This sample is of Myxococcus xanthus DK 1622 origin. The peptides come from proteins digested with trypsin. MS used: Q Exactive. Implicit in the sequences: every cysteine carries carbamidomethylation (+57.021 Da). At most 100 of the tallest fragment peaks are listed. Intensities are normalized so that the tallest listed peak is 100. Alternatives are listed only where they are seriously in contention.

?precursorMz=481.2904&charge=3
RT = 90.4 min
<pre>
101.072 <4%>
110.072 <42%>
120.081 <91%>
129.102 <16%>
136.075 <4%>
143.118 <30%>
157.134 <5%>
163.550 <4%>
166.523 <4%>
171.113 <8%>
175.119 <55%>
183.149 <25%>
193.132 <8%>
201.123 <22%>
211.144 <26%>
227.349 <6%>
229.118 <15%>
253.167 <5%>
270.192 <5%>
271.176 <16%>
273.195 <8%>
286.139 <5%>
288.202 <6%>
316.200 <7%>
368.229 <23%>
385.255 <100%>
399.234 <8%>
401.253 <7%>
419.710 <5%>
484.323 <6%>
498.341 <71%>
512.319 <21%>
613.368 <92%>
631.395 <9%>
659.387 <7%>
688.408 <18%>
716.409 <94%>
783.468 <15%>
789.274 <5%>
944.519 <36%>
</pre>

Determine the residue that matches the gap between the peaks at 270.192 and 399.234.
Gap: 129.042 | Match: glutamate (E) | Residue mass: 129.043

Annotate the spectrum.
120.081	immonium F
143.118	int. GI-CO
171.113	int. GI
175.119	y1
183.149	int. LP-CO
193.132	y3 2+
201.123	int. ID-CO
211.144	int. LP
229.118	int. ID
253.167	b2-NH3
270.192	b2
271.176	y2-NH3
286.139	int. GID
288.202	y2
368.229	y3-NH3
385.255	y3
399.234	b3
484.323	a4
498.341	y4
512.319	b4
613.368	y5
631.395	a5
659.387	b5
716.409	b6
783.468	y7
944.519	b8

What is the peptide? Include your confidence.
LRELFGIDLPLR
ID confidence: almost certain, 99%